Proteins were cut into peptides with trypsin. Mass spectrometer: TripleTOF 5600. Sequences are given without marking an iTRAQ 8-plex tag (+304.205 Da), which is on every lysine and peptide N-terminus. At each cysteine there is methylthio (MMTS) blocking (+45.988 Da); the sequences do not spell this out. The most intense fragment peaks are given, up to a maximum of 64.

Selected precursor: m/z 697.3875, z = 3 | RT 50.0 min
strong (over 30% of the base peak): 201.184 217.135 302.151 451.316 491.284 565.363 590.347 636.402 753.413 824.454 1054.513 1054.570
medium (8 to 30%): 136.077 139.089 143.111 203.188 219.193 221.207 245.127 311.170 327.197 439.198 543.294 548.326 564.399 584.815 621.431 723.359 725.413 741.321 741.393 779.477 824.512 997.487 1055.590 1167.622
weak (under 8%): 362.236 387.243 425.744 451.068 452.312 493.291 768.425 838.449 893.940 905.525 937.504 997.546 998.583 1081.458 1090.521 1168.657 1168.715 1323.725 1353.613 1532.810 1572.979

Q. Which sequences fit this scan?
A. {"GEVYPFGIVGMANK": "99%"}

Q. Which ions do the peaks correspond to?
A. 136.077 -> Y immonium, 217.135 -> int. PF-CO, 245.127 -> int. PF, 302.151 -> int. PFG, 362.236 -> b1, 451.316 -> y1, 491.284 -> b2, 548.326 -> y2-NH3, 565.363 -> y2, 590.347 -> b3, 636.402 -> y3, 725.413 -> a4, 753.413 -> b4, 824.454 -> y5, 997.546 -> b6, 1054.570 -> b7, 1167.622 -> b8, 1323.725 -> b10

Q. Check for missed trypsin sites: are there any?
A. Missed sites: 0.

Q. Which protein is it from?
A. Cold shock domain-containing protein E1 (CSDE1, O75534), residues 629 to 642.

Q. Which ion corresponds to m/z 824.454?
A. m/z 824.454 is y5: the last 5 residues (GMANK), charge 1+.

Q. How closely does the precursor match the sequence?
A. That is an error of -4.1 ppm, since the calculated m/z is 697.3903.